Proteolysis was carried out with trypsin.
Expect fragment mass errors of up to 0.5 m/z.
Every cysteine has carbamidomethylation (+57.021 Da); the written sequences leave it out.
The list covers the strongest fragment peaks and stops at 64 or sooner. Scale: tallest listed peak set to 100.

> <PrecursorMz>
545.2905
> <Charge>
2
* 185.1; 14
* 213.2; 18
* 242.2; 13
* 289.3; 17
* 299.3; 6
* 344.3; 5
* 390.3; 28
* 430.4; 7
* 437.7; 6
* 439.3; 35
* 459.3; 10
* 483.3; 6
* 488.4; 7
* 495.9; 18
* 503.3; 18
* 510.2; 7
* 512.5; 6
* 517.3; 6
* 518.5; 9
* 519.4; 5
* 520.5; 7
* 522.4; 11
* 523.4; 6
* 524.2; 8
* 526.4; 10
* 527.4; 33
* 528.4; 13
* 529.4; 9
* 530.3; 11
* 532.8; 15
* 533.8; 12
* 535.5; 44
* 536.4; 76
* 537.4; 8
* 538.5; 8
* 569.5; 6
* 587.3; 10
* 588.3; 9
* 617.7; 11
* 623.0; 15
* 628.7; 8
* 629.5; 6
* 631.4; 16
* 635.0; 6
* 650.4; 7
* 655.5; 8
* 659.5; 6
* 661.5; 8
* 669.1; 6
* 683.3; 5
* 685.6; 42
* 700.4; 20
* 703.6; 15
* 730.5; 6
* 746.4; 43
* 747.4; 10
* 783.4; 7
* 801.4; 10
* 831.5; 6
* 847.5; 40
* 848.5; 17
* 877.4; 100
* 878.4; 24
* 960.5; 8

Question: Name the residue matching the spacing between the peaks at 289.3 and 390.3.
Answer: With a residue mass of 101.0, threonine (T) matches the gap of 101.0.

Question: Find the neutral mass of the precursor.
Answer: That works out to 1088.566 Da: (m/z − 1.00728) × 2.

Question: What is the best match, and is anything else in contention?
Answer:
  VLMDQLTGGR - 99%

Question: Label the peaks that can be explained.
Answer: {"a2": 185.1, "b2": 213.2, "y3": 289.3, "b3": 344.3, "y4": 390.3, "y8^2": 439.3, "b4": 459.3, "y9^2": 495.9, "y5": 503.3, "prec-H2O^2": 536.4, "b5": 587.3, "y6": 631.4, "b6-NH3": 683.3, "b6": 700.4, "y7": 746.4, "y7+i": 747.4, "b7-H2O": 783.4, "b7": 801.4, "y8": 877.4, "y8+i": 878.4}

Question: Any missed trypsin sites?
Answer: None present.

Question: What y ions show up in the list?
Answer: y3, y4, y5, y6, y7, y8 and y9.

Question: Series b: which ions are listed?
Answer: b2, b3, b4, b5, b6 and b7.

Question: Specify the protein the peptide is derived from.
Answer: Kinesin-associated protein 3 (CGI_10017496, K1QMK5), residues 151 to 160; the same sequence is also encoded elsewhere (other genes: 2).